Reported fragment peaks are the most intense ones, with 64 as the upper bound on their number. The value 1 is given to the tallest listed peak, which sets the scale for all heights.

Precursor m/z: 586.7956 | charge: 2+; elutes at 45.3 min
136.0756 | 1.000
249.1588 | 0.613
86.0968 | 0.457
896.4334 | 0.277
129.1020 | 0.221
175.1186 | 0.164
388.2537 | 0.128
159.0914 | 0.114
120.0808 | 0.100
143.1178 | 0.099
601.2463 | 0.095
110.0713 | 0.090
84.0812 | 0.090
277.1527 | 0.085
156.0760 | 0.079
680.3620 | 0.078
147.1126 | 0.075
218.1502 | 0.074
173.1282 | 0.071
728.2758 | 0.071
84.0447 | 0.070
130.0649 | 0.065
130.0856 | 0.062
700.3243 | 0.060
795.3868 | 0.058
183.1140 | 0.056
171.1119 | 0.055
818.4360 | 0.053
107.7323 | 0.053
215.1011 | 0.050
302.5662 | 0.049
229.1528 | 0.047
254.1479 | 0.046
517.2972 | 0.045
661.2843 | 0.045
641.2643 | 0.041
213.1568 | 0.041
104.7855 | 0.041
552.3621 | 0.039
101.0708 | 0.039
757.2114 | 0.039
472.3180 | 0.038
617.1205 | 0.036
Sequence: YLTDYEGLAK
Conf.: 99%
Mods: none; Calculated mass: 1171.5761 Da; Intensity explained: 68%; Bonds covered: 7 of 9; From protein: Lysine--tRNA ligase (ASPBRDRAFT_36867, A0A1L9V152); Protein's organism: Aspergillus brasiliensis; Precursor neutral mass: 1171.577 Da
Fragment assignments: 136.0756: imm(Y); 249.1588: a2+; 86.0968: imm(L/I); 896.4334: y8+; 129.1020: y1-H2O+; 388.2537: y4+; 143.1178: internal GL-CO; 84.0812: imm(K-NH3); 277.1527: b2+; 680.3620: y6+; 147.1126: y1+; 218.1502: y2+; 84.0447: imm(E-H2O); 130.0856: y1-NH3+; 795.3868: y7+; 171.1119: internal GL; 517.2972: y5+

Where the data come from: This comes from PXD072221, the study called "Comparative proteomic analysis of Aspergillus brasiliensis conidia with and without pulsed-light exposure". Species sampled: Aspergillus brasiliensis CBS 101740. Recorded for this sample: strain: CBS 101740; material: conidia; treatment: untreated control; dose: 0 J/cm2. Peptides were produced with trypsin as the protease. The instrument used was Q Exactive HF.